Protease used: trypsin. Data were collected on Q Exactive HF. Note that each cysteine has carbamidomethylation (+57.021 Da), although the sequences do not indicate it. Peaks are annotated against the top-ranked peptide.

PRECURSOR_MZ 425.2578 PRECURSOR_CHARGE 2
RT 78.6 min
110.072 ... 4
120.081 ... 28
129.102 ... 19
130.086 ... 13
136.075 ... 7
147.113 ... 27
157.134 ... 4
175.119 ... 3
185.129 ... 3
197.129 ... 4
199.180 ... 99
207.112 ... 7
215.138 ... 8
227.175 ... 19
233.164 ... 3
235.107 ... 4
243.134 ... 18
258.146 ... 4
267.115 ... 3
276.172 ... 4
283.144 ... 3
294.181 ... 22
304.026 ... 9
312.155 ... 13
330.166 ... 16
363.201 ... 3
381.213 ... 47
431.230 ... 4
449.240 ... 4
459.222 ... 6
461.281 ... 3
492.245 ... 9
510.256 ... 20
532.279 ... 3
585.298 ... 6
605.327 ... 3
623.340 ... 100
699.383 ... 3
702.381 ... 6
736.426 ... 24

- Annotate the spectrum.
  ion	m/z
y5	623.340
a2	199.180
y3	381.213
Imm-F	120.081
y1	147.113
y6	736.426
y2	294.181
y4	510.256
y1-H2O	129.102
b2	227.175
internal LE	243.134
internal LES	330.166
y1-NH3	130.086
internal LES-H2O	312.155
y4-H2O	492.245
internal LE-CO	215.138
internal SF-CO	207.112
y2-H2O	276.172
internal SF	235.107
y5-H2O	605.327
y3-H2O	363.201

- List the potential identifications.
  {"LILESFK": "confident, 99%"}

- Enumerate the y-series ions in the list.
  y1, y2, y3, y4, y5 and y6.

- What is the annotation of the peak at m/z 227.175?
  m/z 227.175, ion b2, the first 2 residues (LI), charge 1+.

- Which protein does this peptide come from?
  3-deoxy-D-manno-octulosonic acid transferase (HCBAA847_0272, A0AAI8MM89), residues 231 to 237; number of other genes with the same peptide: 1.